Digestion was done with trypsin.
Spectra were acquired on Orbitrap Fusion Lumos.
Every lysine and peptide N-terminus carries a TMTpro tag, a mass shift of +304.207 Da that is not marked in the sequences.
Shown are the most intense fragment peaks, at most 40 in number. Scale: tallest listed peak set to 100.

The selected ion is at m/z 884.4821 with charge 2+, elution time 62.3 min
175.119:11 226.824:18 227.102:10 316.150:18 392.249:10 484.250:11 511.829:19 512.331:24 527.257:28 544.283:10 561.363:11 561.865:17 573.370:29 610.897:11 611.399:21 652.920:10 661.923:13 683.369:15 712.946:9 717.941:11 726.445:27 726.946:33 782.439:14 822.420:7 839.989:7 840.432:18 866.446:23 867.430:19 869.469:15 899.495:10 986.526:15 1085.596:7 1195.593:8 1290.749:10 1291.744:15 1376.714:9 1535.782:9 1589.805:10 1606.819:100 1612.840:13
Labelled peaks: 175.119 -> y1, 573.370 -> y5, 899.495 -> y8, 986.526 -> y9, 1085.596 -> y10, 1376.714 -> y12, 392.249 -> b1, 683.369 -> b3, 782.439 -> b4, 869.469 -> b5, 1195.593 -> b8
Top candidate: SYQVSPNDVVSIR (confidence 0.99)
Mods: only the fixed ones
Calculated monoisotopic mass: 1766.9488 Da
Bonds covered: 6 of 12
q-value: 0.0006
Observed mass: 1766.950 Da
Order taken from the database: Y2-Q3, P6-D8, V9-I12